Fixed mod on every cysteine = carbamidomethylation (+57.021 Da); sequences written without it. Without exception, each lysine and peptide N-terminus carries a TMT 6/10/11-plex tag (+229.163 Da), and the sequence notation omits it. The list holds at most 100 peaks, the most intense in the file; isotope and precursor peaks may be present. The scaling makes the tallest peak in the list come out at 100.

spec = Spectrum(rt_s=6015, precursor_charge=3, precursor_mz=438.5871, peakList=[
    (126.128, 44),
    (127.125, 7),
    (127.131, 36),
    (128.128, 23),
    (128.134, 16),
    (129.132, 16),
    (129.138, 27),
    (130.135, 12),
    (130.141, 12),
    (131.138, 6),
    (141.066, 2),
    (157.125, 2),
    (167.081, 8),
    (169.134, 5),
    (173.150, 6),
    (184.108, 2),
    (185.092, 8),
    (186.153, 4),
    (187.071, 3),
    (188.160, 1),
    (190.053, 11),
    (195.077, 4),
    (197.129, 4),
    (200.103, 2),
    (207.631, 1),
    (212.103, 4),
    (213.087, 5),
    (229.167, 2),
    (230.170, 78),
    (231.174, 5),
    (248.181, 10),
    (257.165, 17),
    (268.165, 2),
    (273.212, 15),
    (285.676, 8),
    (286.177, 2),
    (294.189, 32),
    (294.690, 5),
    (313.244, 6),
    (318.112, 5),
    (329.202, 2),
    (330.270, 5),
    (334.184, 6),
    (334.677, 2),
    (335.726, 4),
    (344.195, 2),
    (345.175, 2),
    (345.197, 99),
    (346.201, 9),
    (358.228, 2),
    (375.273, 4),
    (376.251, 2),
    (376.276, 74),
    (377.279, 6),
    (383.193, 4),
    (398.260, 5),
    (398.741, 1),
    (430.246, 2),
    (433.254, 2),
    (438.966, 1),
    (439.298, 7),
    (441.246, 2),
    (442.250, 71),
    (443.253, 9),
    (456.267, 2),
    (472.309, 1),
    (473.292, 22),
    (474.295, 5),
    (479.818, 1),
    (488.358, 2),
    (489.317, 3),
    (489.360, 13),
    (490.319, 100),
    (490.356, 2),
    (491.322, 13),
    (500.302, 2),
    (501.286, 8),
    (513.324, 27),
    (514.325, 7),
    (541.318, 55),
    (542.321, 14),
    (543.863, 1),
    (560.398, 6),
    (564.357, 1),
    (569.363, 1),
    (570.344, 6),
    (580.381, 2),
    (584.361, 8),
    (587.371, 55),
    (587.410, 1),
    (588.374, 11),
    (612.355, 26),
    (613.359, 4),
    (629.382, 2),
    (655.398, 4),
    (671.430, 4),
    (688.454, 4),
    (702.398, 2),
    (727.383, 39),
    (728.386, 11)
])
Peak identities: y1 +K at 376.276, y2 +N at 490.319, y3 +P at 587.371, y3^2+ at 294.189, y4 +D at 702.398, b1 +D at 345.197, b2 +P at 442.250, b3 +V at 541.318, b4 +A at 612.355, b5 +D at 727.383, y2-H2O at 472.309, y2-NH3 at 473.292, y3-H2O at 569.363, y3-NH3 at 570.344, y3-NH3^2+ at 285.676, a3 at 513.324, a4 at 584.361, int PV-CO at 169.134, int PN-CO at 184.108, int DP-CO at 185.092, int AD at 187.071, int PV at 197.129, int PN at 212.103, int DP at 213.087, int PVA at 268.165, int PVAD at 383.193, whole tag at 230.170, tag reporter at 126.128, tag reporter at 127.125, tag reporter at 127.131, tag reporter at 128.128, tag reporter at 128.134, tag reporter at 129.132, tag reporter at 129.138, tag reporter at 130.135, tag reporter at 130.141, tag reporter at 131.138, whole tag 13C at 231.174, y3-NH3^2+ 13C at 286.177, y3^2+ 13C at 294.690, b1 13C at 346.201, y1 13C at 377.279, b2 13C at 443.253, y2-NH3 13C at 474.295, y2 13C at 491.322, a3 13C at 514.325, b3 13C at 542.321, y3 13C at 588.374, b4 13C at 613.359, b5 13C at 728.386
Best match: DPVADPNK
Posterior probability: 99%
Modifications: only the fixed ones
Calculated mass: 1312.7393 Da
Mass error: +0.2 ppm
Source protein: Nicotinamide phosphoribosyltransferase (NAMPT, P43490)
Position in protein: 416-423
Organism: Homo sapiens
Residues the ladder does not order: none

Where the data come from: Sample from Homo sapiens. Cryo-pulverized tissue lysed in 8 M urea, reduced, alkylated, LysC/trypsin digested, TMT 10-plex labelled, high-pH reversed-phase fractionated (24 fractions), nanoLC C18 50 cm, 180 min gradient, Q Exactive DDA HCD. Conditions of this sample: material: lung tissue; clinical group: never-smoker lung adenocarcinoma without EGFR or ALK alteration; extract: tryptic peptides, high-pH reversed-phase fraction, global proteome; fraction: 23. The digestion used trypsin. Mass spectrometer: Q Exactive. Fragmentation method: HCD.